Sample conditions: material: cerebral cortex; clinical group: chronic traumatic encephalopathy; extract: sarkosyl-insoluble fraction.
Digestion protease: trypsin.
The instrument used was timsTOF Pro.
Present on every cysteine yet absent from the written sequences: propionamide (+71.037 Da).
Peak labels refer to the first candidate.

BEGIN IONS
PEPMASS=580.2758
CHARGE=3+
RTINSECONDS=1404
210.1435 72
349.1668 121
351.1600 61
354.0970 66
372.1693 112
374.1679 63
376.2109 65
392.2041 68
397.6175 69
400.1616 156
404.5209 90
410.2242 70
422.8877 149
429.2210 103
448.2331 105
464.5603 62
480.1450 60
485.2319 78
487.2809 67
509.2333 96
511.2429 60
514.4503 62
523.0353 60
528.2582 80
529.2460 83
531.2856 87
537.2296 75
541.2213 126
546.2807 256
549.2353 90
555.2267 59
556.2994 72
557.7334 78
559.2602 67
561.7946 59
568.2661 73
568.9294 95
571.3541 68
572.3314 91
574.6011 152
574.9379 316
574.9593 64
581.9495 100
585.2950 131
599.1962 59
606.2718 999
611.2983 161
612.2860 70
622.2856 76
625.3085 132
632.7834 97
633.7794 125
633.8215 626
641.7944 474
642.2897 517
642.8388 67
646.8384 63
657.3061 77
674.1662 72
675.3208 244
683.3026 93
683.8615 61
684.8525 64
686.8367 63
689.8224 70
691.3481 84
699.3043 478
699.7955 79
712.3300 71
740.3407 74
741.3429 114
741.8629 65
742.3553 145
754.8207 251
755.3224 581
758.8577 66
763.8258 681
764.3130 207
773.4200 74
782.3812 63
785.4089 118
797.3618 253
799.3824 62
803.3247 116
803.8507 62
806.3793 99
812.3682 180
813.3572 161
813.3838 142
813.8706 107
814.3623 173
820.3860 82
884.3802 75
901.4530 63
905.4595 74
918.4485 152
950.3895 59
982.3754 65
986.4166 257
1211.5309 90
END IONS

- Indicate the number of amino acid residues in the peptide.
  14 residues long.

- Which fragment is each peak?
  - y4, 546.2807
- y5 +E, 675.3208
- y6 +H, 812.3682
- y7 +C, 986.4166
- y9 +PQ, 1211.5309
- y9^2, 606.2718
- y10^2 +A, 641.7944
- y11^2 +D, 699.3043
- y12^2 +E, 763.8258
- y13^2 +V, 813.3572
- b5, 528.2582
- b6 +P, 625.3085
- y4-NH3, 529.2460
- y5-H2O, 657.3061
- y8-NH3^2, 549.2353
- y10-H2O^2, 632.7834
- y12-H2O^2, 754.8207
- y12-NH3^2, 755.3224
- p-NH3^3, 574.6011
- internal PQC, 400.1616
- internal PQCHEH, 803.3247

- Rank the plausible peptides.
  {"LVEDAPQCHEHFSR": "near certain, 99%"}

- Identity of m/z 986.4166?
  That peak, m/z 986.4166, is y7: the last 7 residues (CHEHFSR), charge 1+.

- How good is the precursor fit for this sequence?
  Expected m/z 580.2704; deviation +9.3 ppm.

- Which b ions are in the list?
  b5 and b6.